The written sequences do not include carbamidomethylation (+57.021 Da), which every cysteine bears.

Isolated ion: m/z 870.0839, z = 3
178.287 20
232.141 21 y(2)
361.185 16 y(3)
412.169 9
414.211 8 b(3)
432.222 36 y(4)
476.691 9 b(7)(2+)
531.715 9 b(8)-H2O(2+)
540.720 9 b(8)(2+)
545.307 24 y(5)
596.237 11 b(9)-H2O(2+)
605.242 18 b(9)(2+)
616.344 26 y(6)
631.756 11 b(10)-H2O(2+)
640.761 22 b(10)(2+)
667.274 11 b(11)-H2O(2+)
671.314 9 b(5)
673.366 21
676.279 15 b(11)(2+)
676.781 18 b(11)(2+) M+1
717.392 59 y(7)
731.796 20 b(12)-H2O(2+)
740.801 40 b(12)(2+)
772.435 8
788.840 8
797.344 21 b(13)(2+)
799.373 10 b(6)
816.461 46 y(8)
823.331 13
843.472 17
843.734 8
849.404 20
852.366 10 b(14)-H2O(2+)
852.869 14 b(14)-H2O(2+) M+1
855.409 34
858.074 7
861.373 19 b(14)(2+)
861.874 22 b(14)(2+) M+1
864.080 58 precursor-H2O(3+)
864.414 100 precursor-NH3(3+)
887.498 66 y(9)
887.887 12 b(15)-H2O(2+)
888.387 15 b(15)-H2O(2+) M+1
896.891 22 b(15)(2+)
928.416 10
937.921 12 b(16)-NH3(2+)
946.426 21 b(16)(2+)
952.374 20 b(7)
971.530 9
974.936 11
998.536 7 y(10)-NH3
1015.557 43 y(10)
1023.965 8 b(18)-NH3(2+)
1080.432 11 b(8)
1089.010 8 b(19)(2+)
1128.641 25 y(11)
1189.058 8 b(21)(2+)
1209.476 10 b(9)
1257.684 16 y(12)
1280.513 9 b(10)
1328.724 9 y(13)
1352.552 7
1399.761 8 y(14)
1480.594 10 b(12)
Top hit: ERQEQQEQEAAELQAVTAIAEGR plus an aluminium ion in place of three protons (+23.958 Da), site not determined
Match confidence: 90%
Protein: DNA-directed RNA polymerase subunit omega (rpoZ, P0A802)
Residues: 68-90
Measured neutral mass: 2607.230 Da

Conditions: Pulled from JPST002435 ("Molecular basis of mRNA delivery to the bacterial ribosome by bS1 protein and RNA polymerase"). The sample analysed here came from Escherichia coli. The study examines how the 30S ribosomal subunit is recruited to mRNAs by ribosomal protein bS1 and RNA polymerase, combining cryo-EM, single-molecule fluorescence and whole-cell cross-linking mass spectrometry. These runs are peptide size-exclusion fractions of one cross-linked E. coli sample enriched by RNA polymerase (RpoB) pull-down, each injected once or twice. Conditions of this sample: fraction: peptide SEC fraction 8. Protease for the digest: trypsin. Mass spectrometer: Orbitrap Fusion Lumos. Fragmentation method: HCD.